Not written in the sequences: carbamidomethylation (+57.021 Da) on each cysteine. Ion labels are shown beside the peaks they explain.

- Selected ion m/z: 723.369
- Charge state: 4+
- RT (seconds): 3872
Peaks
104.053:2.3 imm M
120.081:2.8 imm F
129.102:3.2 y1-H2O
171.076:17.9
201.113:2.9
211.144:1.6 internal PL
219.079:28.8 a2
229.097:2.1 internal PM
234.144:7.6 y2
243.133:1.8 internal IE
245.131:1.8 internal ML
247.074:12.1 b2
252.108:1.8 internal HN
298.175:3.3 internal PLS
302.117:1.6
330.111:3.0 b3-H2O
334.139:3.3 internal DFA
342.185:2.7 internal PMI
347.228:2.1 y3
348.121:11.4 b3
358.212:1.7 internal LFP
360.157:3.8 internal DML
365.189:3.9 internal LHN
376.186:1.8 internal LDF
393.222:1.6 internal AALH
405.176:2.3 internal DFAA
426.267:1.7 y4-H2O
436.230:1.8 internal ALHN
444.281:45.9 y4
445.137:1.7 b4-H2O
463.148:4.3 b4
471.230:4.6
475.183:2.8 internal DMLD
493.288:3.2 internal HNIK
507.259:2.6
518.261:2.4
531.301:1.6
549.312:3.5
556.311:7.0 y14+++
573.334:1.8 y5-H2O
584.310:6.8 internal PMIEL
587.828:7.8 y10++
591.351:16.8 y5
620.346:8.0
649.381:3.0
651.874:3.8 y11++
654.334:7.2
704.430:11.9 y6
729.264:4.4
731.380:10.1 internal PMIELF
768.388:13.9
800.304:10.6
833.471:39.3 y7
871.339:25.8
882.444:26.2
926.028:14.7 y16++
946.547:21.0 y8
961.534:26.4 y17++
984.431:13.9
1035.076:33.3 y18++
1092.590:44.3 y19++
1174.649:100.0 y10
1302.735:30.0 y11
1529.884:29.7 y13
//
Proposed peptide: DMTDMLDFAALHNIKPMIELFPLSK (0.99)
Modified residues: none
Monoisotopic mass: 2889.4479 Da
Cleavages seen: 18 of 24
From protein: Alcohol dehydrogenase-like C-terminal domain-containing protein (PPAR00522_LOCUS15429, A0A7S0V6N0)
Observed mass: 2889.447 Da

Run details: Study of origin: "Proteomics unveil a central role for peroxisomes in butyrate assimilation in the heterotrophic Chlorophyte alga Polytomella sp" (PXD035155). Sample: Polytomella sp. SAG 198.80. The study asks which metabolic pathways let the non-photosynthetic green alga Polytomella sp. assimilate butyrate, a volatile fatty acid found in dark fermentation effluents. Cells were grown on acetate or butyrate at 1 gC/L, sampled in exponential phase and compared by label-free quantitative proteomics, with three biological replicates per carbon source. Conditions of this sample: strain: SAG 198.80; material: cells; medium: HBP medium with butyrate (1 gC/L); time: exponential growth phase. Protease for the digest: trypsin. The instrument was Q Exactive HF.